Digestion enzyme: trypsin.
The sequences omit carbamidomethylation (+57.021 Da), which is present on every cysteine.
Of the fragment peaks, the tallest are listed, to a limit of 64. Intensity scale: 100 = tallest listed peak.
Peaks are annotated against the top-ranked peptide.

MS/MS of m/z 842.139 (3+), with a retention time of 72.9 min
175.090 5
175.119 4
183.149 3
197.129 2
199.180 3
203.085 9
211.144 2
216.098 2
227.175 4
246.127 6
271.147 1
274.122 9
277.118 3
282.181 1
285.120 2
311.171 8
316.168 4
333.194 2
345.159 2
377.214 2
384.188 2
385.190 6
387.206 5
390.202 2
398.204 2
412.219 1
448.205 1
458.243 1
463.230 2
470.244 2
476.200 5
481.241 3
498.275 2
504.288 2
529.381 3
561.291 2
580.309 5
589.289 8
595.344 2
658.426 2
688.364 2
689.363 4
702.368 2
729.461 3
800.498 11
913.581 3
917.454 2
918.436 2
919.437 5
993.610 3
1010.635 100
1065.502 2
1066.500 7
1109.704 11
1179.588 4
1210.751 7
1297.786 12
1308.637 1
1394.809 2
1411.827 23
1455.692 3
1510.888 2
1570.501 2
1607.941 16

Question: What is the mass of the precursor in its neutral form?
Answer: A neutral mass of 2523.395 Da follows from (m/z − 1.00728) × 3.

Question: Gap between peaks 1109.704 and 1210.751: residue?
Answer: The spacing comes out at 101.047. That corresponds to threonine (T), residue mass 101.048.

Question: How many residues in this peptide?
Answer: The peptide has 23 residues.

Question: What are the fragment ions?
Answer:
a2: 175.090
y1: 175.119
PI-28 internal: 183.149
PV internal: 197.129
II-28 internal: 199.180
b2: 203.085
PI internal: 211.144
TN internal: 216.098
II internal: 227.175
IC-28 internal: 246.127
IC internal: 274.122
PIA internal: 282.181
NPV internal: 311.171
b3: 316.168
ICI internal: 387.206
PVNS internal: 398.204
TNPV internal: 412.219
a4: 448.205
b4: 476.200
y4: 529.381
a5: 561.291
b5: 589.289
PIAAEI internal: 595.344
y5: 658.426
b6: 702.368
y6: 729.461
y7: 800.498
y8: 913.581
b8: 917.454
y9-17: 993.610
y9: 1010.635
y10: 1109.704
y11: 1210.751
y12: 1297.786
y13-17: 1394.809
y13: 1411.827
y14: 1510.888
y15: 1607.941

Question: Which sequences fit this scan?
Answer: AMICIITNPVNSTVPIAAEILKR
How sure: 99%
Lower-ranked matches: none found